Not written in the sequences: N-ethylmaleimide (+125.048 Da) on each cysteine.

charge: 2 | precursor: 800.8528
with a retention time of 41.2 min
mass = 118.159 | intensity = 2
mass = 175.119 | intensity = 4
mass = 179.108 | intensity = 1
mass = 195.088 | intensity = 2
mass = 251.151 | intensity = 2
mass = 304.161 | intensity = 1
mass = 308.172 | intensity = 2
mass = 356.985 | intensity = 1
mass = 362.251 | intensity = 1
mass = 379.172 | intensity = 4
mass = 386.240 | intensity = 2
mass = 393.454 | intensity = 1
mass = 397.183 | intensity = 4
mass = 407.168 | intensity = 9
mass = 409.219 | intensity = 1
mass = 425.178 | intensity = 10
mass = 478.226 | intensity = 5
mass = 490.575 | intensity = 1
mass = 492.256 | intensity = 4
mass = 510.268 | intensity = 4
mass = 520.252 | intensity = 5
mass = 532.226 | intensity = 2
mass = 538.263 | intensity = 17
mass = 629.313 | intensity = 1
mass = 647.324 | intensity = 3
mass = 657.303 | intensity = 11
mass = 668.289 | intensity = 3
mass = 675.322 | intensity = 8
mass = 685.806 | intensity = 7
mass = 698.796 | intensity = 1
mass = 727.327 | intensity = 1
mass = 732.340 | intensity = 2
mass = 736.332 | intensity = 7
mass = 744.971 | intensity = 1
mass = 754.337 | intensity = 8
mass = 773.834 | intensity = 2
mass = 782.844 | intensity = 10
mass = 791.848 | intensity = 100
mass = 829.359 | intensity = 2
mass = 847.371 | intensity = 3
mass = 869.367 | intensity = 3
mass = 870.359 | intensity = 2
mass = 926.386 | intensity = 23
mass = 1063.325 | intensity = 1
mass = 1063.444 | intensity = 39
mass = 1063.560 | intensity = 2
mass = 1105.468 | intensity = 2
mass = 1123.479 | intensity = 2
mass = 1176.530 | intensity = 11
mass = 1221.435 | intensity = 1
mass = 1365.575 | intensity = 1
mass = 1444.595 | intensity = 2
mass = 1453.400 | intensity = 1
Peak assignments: 175.119 (y1 +R) | 304.161 (y2 +E) | 478.226 (y4 +SS) | 754.337 (y6 +FE) | 869.367 (y7 +D) | 926.386 (y8 +G) | 1063.444 (y9 +H) | 532.226 (y9(2+)) | 1176.530 (y10 +L) | 657.303 (y11(2+) +H) | 685.806 (y12(2+) +G) | 736.332 (y13(2+) +T) | 425.178 (b4) | 538.263 (b5 +L) | 675.322 (b6 +H) | 732.340 (b7 +G) | 847.371 (b8 +D) | 1123.479 (b10 +FE) | 727.327 (y13-H2O(2+)) | 407.168 (b4-H2O) | 520.252 (b5-H2O) | 829.359 (b8-H2O) | 1105.468 (b10-H2O) | 397.183 (a4) | 510.268 (a5) | 647.324 (a6) | 791.848 (precursor-H2O(2+)) | 195.088 (internal-GH) | 251.151 (internal-HL) | 308.172 (internal-GHL) | 409.219 (internal-TGHL)
Rank 1: ETGHLHGDFESSER
Conf.: 0.99
Elemental formula: C66H97N21O26 | Theoretical neutral mass: 1599.6914 Da | Precursor error: -0.2 ppm | Intensity explained: 87% | Protein match: Nucleoporin Nup188 (Nup188, A0A0B4K859) | Residues: 543-556 | Organism: Drosophila melanogaster

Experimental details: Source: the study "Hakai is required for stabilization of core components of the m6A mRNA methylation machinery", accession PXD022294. Taxonomy: Drosophila melanogaster. Recorded for this sample: strain: S2R+; material: cells; genotype: control knockdown (lacZ dsRNA). Digestion protease: trypsin. Fragmentation by HCD; spectra measured on Q Exactive Plus.